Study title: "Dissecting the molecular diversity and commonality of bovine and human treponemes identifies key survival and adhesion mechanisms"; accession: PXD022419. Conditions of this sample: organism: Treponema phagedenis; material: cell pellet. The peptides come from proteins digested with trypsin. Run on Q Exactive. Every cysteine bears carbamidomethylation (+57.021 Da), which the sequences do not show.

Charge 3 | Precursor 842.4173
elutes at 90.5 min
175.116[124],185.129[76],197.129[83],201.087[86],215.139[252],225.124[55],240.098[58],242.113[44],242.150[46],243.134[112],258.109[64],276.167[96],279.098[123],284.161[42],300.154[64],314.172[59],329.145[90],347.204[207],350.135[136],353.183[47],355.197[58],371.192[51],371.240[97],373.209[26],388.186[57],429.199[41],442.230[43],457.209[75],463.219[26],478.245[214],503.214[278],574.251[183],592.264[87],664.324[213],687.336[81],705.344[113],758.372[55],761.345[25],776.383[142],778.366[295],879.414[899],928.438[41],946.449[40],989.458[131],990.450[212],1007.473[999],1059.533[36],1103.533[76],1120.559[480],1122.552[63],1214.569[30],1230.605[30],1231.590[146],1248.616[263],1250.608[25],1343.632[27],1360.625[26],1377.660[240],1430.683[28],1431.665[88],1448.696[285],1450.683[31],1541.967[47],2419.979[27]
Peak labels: y1 +R at 175.116, y2 +T at 276.167, y3 +A at 347.204, y4 +M at 478.245, y5 +W at 664.324, y6 +N at 778.366, y7 +T at 879.414, y8 +Q at 1007.473, y9 +L at 1120.559, y10 +Q at 1248.616, y11 +E at 1377.660, y12 +A at 1448.696, b2 +EL at 243.134, b5 +YDA at 592.264, b6 +L at 705.344, b7 +A at 776.383, y6-NH3 at 761.345, y8-H2O at 989.458, y8-NH3 at 990.450, y9-NH3 at 1103.533, y10-H2O at 1230.605, y10-NH3 at 1231.590, y11-NH3 at 1360.625, y12-H2O at 1430.683, y12-NH3 at 1431.665, b2-H2O at 225.124, b3-H2O at 388.186, b4-H2O at 503.214, b5-H2O at 574.251, b6-H2O at 687.336, b7-H2O at 758.372, b9-H2O at 946.449, b10-H2O at 1059.533, a2 at 215.139, int(AL) at 185.129, int(AE) at 201.087, int(EQ-H2O) at 240.098, int(QL) at 242.150, int(EQ) at 258.109, int(YD) at 279.098, int(DAL) at 300.154, int(IAE) at 314.172, int(AEQ) at 329.145, int(YDA) at 350.135, int(EQL-H2O) at 353.183, int(EQL) at 371.192, int(LAST) at 373.209, int(IAEQ) at 442.230, int(LYDA) at 463.219
Shortlist:
  ELYDALASTIAEQLQTNWMATR 0.99
PTMs: none; Chemical formula: C110H173N29O37S; Theoretical neutral mass: 2524.2268 Da; Precursor error: +1.3 ppm; Matched intensity: 91%; Source protein: Alpha-1,4 glucan phosphorylase (glgP, A0A0B7H314); Observed mass: 2524.230 Da; Residues whose order the peaks leave open: E1-L2, Y3-A5, S8-I10